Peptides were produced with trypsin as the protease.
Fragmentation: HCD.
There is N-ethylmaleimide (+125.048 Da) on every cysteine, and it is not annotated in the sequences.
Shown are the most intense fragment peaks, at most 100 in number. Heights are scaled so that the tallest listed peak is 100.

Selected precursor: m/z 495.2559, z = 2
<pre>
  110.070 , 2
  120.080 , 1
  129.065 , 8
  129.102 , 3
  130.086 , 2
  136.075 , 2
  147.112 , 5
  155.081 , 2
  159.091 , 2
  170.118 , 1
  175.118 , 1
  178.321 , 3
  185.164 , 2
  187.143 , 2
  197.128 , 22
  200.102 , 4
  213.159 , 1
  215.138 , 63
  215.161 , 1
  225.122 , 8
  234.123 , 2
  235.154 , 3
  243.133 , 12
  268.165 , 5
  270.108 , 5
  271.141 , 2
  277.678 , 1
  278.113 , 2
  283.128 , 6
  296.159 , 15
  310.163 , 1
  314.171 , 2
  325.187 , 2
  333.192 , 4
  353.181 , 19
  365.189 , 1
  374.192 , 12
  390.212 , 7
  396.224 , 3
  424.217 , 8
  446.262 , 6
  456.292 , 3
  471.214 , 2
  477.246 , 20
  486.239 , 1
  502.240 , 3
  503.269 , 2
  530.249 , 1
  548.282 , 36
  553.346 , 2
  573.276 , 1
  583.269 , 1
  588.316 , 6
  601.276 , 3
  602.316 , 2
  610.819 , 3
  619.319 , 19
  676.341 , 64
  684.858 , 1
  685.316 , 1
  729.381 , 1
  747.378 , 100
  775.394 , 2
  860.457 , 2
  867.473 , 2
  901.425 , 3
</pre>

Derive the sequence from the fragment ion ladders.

Since the precursor at m/z 495.2559 has charge 2+, its neutral mass is 988.497 Da.

y series, read from the C-terminus, starting from water plus a proton (19.018):
y1 147.112: +128.094 = K
y2 333.192: +186.080 = W
y3 390.212: +57.020 = G
y4 477.246: +87.034 = S
y5 548.282: +71.036 = A
y6 619.319: +71.037 = A
y7 676.341: +57.022 = G
y8 747.378: +71.037 = A
y9 860.457: +113.079 = L/I
From the final y ion to the whole peptide (MH+): 129.05 = E

Reading from the N-terminal end, the b series starts at a proton (1.007):
b2 243.133: +242.126 = possibly E + L/I, or K + N
b3 314.171: +71.038 = A

This spectrum was matched to EIAGAASGWK, which has a computed mass of 988.498 Da. The masses do not tell L from I, so that choice is not read from the ladders.

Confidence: 0.99
Marked peaks: y_1 at 147.112 | y_2 at 333.192 | y_3 at 390.212 | y_4 at 477.246 | y_5 at 548.282 | y_6 at 619.319 | y_6^2 at 310.163 | y_7 at 676.341 | y_8 at 747.378 | y_8^2 at 374.192 | y_9 at 860.457 | b_2 at 243.133 | b_3 at 314.171 | y_1-18 at 129.102 | y_1-17 at 130.086 | y_8-18^2 at 365.189 | b_2-18 at 225.122 | b_3-18 at 296.159 | b_4-18 at 353.181 | b_5-18 at 424.217 | a_2 at 215.138 | internal AG at 129.065 | internal AGA at 200.102 | internal AGAA at 271.141 | W immonium at 159.091